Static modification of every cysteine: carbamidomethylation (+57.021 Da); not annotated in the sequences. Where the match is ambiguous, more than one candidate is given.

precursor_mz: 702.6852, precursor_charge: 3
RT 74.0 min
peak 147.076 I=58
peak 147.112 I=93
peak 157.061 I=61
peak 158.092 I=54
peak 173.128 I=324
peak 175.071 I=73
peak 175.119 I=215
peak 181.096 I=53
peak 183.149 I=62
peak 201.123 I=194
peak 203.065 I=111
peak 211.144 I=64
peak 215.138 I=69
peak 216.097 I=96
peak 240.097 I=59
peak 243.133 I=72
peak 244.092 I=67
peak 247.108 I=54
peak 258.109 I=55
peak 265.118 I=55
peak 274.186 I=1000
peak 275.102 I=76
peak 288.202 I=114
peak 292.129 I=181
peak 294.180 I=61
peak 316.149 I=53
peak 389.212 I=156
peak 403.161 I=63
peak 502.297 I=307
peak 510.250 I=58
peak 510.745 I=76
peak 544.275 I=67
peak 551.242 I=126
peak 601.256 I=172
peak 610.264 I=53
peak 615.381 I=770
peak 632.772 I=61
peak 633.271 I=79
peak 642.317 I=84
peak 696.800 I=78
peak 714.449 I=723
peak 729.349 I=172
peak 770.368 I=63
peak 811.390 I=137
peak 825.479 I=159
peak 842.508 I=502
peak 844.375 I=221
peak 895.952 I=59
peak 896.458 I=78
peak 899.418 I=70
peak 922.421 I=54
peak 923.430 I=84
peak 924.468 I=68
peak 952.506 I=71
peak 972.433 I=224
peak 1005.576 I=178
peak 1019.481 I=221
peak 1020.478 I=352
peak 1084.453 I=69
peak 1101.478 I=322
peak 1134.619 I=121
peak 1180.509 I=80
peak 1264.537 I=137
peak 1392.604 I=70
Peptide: SDLERQN(deam)QEYQVLLDVR
Conf.: probable
Formula: C89H144N26O33 | Theoretical neutral mass: 2105.0389 Da | Precursor error: -2.4 ppm | Share of listed intensity explained: 69% | Bonds covered: 13 of 16 | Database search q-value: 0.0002 | Precursor neutral mass: 2105.034 Da
Peak identities:
* 158.092 = y1-NH3
* 175.071 = a2
* 175.119 = y1
* 203.065 = b2
* 215.138 = int. LE-CO
* 216.097 = int. QN(deam)-CO
* 240.097 = int. QE-H2O
* 243.133 = int. LE
* 244.092 = int. QN(deam)
* 258.109 = int. QE
* 274.186 = y2
* 292.129 = int. YQ
* 316.149 = b3
* 389.212 = y3
* 502.297 = y4
* 551.242 = b9++
* 615.381 = y5
* 632.772 = b10++
* 633.271 = b10++ 13C
* 696.800 = b11++
* 714.449 = y6
* 729.349 = b6
* 825.479 = y7-NH3
* 842.508 = y7
* 844.375 = b7
* 895.952 = y14++
* 896.458 = y14++ 13C
* 972.433 = b8
* 1005.576 = y8
* 1084.453 = b9-NH3
* 1101.478 = b9
* 1134.619 = y9
* 1264.537 = b10
* 1392.604 = b11

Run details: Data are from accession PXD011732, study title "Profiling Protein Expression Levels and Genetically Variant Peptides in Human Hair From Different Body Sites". Sample source (organism): Homo sapiens. Proteolysis: trypsin. MS2 spectra: HCD, acquired on Q Exactive.